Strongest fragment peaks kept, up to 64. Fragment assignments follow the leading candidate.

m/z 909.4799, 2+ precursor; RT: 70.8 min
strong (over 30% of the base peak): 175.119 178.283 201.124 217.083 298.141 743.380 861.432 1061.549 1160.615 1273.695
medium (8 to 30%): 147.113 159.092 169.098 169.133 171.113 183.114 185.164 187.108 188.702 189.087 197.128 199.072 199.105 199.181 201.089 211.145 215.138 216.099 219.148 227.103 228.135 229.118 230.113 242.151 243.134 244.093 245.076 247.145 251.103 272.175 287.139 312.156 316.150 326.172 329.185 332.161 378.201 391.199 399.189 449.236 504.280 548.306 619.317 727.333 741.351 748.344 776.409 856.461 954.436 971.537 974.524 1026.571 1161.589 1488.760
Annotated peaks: 175.119 -> y1, 391.199 -> y3, 619.317 -> y5, 748.344 -> y6, 861.432 -> y7, 974.524 -> y8, 1061.549 -> y9, 1160.615 -> y10, 1273.695 -> y11, 201.124 -> b2, 287.139 -> y2-17, 183.114 -> b2-18, 312.156 -> b3-18, 399.189 -> b4-18, 298.141 -> internal EVS-18, 316.150 -> internal EVS, 329.185 -> internal SQL
Sequences that fit:
1. LSESQLVSLLQ[+0.9840]EVSER [0.98]
Modifications: deamidation on Q11
Formula: C77H132N20O30
Monoisotopic mass: 1816.9418 Da
Precursor mass error: +1.9 ppm
Intensity explained: 40%
Bonds covered: 10 of 15
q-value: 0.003
Order taken from the database: L1-S2, E3-Q5, E12-V13, S14-E15

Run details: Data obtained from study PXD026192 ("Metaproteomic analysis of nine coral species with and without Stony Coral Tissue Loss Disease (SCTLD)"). Recorded for this sample: organism: Pseudodiploria clivosa; material: coral nubbin (tissue with skeleton). Peptides were generated by digestion with trypsin. The experiment used Orbitrap Fusion Lumos as its mass spectrometer.